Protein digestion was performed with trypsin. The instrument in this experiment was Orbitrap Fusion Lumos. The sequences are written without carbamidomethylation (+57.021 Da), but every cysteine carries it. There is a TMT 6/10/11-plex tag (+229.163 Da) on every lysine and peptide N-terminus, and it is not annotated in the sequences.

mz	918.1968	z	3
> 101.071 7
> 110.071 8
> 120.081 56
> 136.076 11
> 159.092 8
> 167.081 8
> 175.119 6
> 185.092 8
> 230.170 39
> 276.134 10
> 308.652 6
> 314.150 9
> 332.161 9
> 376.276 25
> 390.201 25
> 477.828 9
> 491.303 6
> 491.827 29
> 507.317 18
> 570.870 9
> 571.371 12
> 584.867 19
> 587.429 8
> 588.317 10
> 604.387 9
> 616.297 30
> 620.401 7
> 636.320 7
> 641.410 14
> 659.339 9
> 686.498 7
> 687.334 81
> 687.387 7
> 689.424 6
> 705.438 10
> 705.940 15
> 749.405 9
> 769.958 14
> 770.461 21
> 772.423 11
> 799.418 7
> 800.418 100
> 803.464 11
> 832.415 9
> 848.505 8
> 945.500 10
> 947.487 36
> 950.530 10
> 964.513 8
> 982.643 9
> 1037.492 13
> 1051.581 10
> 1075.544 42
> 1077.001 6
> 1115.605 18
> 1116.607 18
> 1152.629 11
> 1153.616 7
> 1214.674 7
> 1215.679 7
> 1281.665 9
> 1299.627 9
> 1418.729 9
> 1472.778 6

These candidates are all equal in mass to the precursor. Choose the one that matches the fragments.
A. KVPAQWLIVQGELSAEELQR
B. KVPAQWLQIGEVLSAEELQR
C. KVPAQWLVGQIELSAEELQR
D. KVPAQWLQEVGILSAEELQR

D

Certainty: 99%
Assigned peaks:
175.119 → y1
832.415 → y7
945.500 → y8
1115.605 → y10
1214.674 → y11
587.429 → b1
686.498 → b2
982.643 → b5
491.827 → b5^2
584.867 → b6^2
641.410 → b7^2
705.438 → b8^2
769.958 → b9^2
101.071 → Imm-Q
159.092 → Imm-W
230.170 → cleaved tag
705.940 → b8^2+i
770.461 → b9^2+i
1116.607 → y10+i
1215.679 → y11+i